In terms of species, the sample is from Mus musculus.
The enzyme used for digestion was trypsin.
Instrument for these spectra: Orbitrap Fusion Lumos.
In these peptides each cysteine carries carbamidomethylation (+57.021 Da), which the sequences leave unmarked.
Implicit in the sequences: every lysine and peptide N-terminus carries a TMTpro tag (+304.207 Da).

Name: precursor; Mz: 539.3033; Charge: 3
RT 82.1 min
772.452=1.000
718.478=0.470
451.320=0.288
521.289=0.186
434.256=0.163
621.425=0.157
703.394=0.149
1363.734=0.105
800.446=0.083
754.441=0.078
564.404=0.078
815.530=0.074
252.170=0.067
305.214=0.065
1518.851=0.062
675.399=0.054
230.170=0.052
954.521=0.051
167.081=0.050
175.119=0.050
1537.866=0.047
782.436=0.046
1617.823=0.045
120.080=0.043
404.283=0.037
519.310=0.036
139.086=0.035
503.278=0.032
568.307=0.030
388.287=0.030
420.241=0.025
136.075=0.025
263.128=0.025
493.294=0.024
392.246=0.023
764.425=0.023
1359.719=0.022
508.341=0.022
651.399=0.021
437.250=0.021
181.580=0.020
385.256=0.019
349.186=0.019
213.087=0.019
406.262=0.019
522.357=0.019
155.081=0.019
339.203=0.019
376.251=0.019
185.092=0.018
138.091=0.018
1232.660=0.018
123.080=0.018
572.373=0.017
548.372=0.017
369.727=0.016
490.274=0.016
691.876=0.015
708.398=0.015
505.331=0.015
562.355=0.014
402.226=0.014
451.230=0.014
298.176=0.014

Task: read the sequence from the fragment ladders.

Precursor m/z 539.3033 at 3+ works out to 1614.888 Da neutral mass.

Reading the y ions from the C-terminus, with water plus a proton (19.018) as the start:
y1 451.320: +432.302 = K(+304.21)
y2 564.404: +113.084 = L/I
y3 621.425: +57.021 = G
y4 718.478: +97.053 = P
y5 815.530: +97.052 = P
End of the y ladder to MH+: 800.37 = a gap, not read here

Start at 1.007 (a proton) and follow the b series from the N-terminus:
b1 434.256: +433.249 = E with the terminal +304.21
b2 521.289: +87.033 = S

Across the two ladders, b 521.289 to the complement of y 815.530: 280.08 = a gap, not read here

Putting the steps together: ES(280.08 Da)PPGLK. This is not a full sequence. L is written for L/I.

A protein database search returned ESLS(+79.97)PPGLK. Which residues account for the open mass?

280.08 = LS(+79.97) (calculated 280.082)
Peptide mass: 1614.888 Da (calculated).

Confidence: 0.99
Peak identities: 451.32: y1; 564.40: y2; 621.43: y3; 718.48: y4; 815.53: y5; 434.26: b1; 521.29: b2; 503.28: b2-H2O; 703.39: b4-H3PO4; 800.45: b5-H3PO4; 954.52: b7-H3PO4; 406.26: a1; 493.29: a2; 155.08: int PG; 305.21: cleaved tag